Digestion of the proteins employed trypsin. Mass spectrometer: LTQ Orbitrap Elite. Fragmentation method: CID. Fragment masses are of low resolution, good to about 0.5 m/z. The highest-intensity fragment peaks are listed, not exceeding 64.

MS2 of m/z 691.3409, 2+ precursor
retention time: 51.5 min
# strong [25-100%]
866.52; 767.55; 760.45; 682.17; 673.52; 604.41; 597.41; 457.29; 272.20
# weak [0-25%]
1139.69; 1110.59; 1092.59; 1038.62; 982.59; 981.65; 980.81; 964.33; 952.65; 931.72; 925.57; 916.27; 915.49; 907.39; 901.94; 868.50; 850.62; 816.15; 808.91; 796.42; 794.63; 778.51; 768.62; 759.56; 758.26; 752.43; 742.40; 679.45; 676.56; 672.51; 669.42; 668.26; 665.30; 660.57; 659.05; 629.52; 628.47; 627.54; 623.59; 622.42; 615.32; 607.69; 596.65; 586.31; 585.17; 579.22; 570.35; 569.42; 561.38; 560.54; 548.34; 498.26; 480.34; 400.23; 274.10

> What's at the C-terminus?
Arginine, written R.

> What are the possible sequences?
ELTGDVYFGQPR, 99%

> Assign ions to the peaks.
  272.20 y(2)
  400.23 y(3)
  457.29 y(4)
  498.26 b(5)-H2O
  570.35 y(10) 2+
  597.41 b(6)-H2O
  604.41 y(5)
  615.32 b(6)
  760.45 b(7)-H2O
  767.55 y(6)
  768.62 y(6) M+1
  778.51 b(7)
  866.52 y(7)
  907.39 b(8)-H2O
  925.57 b(8)
  981.65 y(8)
  1038.62 y(9)
  1092.59 b(10)-H2O
  1110.59 b(10)
  1139.69 y(10)

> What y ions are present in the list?
y2, y3, y4, y5, y6, y7, y8, y9 and y10.